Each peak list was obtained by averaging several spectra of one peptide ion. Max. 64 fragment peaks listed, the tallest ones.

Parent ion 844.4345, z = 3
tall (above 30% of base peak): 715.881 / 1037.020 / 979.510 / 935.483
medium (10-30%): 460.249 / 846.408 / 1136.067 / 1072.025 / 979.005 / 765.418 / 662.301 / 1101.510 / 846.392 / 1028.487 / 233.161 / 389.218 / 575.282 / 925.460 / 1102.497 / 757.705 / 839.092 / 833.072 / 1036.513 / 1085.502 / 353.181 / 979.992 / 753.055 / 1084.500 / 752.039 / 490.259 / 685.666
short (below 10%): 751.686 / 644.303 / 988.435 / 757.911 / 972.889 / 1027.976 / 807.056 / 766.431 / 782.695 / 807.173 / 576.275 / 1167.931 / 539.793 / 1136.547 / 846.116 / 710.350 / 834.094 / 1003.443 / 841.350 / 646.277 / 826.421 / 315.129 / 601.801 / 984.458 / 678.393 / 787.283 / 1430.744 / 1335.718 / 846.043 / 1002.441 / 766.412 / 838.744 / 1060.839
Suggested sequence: LFQADSPENVPPGTVVDSGIVHPR
Confidence: 0.90
Modifications: none | Chemical formula: C112H175N31O36 | Explained intensity: 66% | Cleavages seen: 11 of 23 | Order not shown by the fragments: L1-F2, P7-N9, P11-T14, V16-D17, G19-R24
Peak labels: {"678.39": "y6", "765.42": "y7", "979.51": "y9", "490.26": "y9++", "539.79": "y10++", "1430.74": "y14", "715.88": "y14++", "935.48": "y18++", "979.01": "y19++", "1036.51": "y20++", "1072.03": "y21++", "1136.07": "y22++", "757.71": "y22+++", "389.22": "b3", "460.25": "b4", "575.28": "b5", "662.30": "b6", "1002.44": "b9", "1101.51": "b10", "1027.98": "y20-NH3++", "644.30": "b6-H2O", "984.46": "b9-H2O", "1084.50": "b10-NH3", "233.16": "a2", "838.74": "precursor-NH3+++", "315.13": "internal QAD", "353.18": "internal PPGT", "576.28": "b5 13C", "766.41": "y7 13C", "766.43": "y7 13C", "839.09": "precursor-NH3+++ 13C", "1003.44": "b9 13C", "1028.49": "y20-NH3++ 13C", "1085.50": "b10-NH3 13C", "1102.50": "b10 13C"}

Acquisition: Organism of origin: Zea mays. The data were collected using CID fragmentation.